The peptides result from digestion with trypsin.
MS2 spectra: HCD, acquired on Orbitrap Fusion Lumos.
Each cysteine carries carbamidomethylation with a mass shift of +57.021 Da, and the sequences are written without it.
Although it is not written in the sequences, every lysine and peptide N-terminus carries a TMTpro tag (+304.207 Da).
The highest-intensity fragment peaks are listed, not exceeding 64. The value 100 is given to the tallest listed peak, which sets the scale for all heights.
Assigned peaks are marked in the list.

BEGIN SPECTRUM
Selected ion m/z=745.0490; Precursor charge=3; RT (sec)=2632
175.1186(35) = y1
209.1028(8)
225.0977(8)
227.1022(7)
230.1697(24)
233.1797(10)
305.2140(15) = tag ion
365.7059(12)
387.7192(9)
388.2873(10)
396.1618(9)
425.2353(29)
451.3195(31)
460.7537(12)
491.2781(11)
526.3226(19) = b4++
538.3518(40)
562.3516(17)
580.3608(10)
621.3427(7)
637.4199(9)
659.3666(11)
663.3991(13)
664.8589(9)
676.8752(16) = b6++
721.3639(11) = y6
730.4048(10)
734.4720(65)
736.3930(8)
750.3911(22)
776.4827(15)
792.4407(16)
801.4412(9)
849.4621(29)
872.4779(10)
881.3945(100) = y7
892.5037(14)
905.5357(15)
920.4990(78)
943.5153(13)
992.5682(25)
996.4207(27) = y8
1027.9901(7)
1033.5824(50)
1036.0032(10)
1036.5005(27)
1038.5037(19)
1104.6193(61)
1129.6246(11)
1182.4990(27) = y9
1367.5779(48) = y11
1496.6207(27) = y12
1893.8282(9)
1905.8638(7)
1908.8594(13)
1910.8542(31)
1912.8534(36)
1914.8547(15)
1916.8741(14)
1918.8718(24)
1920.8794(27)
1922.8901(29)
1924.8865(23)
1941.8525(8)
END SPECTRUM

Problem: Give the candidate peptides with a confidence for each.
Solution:
  KEGQWDCSSCLVR | 0.99
Likely also present: GSLTEGALAHSGNPVSK [z=3] - 451.3195 is y1 | 538.3518 is y2 | 562.3516 is b3 | 637.4199 is y3 | 663.3991 is b4 | 734.4720 is y4 | 792.4407 is b5 | 849.4621 is b6 | 905.5357 is y6 | 920.4990 is b7 | 992.5682 is y7 | 1033.5824 is b8 | 1104.6193 is b9 | 1129.6246 is y8